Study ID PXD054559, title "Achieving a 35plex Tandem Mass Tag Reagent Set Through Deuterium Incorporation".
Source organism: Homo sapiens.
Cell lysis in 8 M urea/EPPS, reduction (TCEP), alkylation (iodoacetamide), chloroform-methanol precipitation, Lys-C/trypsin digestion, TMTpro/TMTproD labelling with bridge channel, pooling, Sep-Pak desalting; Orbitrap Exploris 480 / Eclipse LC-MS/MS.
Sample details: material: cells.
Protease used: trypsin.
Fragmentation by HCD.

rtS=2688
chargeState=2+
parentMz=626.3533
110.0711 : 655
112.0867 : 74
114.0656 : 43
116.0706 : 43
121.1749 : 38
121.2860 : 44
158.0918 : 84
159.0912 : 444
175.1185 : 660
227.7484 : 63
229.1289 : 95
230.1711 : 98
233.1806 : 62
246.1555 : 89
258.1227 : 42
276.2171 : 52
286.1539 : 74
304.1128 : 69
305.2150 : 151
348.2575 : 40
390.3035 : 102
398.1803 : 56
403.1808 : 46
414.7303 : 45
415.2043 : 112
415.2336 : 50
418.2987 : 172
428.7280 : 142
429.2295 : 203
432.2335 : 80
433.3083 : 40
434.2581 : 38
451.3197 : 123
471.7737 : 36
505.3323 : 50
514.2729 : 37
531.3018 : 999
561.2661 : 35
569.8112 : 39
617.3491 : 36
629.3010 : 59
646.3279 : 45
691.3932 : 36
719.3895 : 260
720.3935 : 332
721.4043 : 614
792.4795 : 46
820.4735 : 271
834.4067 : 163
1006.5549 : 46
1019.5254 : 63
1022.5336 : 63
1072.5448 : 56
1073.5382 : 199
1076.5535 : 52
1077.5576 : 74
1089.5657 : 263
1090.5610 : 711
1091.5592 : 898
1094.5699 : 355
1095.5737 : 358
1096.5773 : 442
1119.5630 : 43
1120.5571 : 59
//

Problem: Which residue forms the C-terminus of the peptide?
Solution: Arginine, written R.

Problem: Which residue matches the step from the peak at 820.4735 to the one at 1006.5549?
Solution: Delta = 186.0814; match: tryptophan (W) (residue mass 186.0793).

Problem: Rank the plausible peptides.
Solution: (tmtpro)-ISTDVWAR
Assignment confidence: firm, 99%

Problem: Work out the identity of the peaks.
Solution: 112.0867: imm. R-NH3, 158.0918: y1-NH3, 159.0912: imm. W, 175.1185: y1, 229.1289: y2-NH3, 246.1555: y2, 304.1128: int. STD, 305.2150: tag ion, 390.3035: a1, 403.1808: int. STDV, 415.2043: y3-NH3, 418.2987: b1, 432.2335: y3, 505.3323: b2, 514.2729: y4-NH3, 531.3018: y4, 617.3491: precursor-H2O++, 629.3010: y5-NH3, 646.3279: y5, 721.4043: b4, 792.4795: a5, 820.4735: b5, 834.4067: y7, 1006.5549: b6

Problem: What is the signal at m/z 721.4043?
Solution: Ion b4 is the peak at m/z 721.4043: the first 4 residues (ISTD), charge 1+.